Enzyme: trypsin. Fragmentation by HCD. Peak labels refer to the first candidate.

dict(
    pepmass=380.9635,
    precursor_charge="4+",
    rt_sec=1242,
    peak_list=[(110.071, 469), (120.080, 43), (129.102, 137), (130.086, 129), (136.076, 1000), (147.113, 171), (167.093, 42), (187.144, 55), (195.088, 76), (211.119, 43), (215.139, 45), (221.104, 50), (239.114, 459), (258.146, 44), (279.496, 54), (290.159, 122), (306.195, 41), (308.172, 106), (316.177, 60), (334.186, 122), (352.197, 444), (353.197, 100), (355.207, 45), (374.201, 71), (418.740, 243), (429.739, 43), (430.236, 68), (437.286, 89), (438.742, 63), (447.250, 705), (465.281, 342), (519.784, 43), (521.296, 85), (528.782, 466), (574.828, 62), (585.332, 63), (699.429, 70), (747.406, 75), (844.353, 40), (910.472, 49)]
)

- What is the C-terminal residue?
  Residue: lysine (K).

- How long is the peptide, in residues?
  Residues: 13.

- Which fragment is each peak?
  - 147.11: y1
- 418.74: y7 2+
- 279.50: y7 3+
- 447.25: y8 2+
- 528.78: y9 2+
- 239.11: b2
- 352.20: b3
- 465.28: b4
- 129.10: y1-H2O
- 130.09: y1-NH3
- 258.15: y2-H2O
- 438.74: y8-NH3 2+
- 221.10: b2-H2O
- 334.19: b3-H2O
- 211.12: a2
- 437.29: a4
- 167.09: int(GH-CO)
- 187.14: int(TL-CO)
- 195.09: int(GH)
- 215.14: int(TL)
- 110.07: immonium H
- 136.08: immonium Y

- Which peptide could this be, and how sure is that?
  1. HTLLYGHRIGPEK (secure)

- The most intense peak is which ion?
  m/z 136.076 corresponds to immonium Y, i.e. the immonium ion of tyrosine.

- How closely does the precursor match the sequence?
  Error in ppm: -0.7 (calculated m/z 380.9638).

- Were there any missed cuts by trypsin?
  Yes, 1; the enzyme did not cut after R8.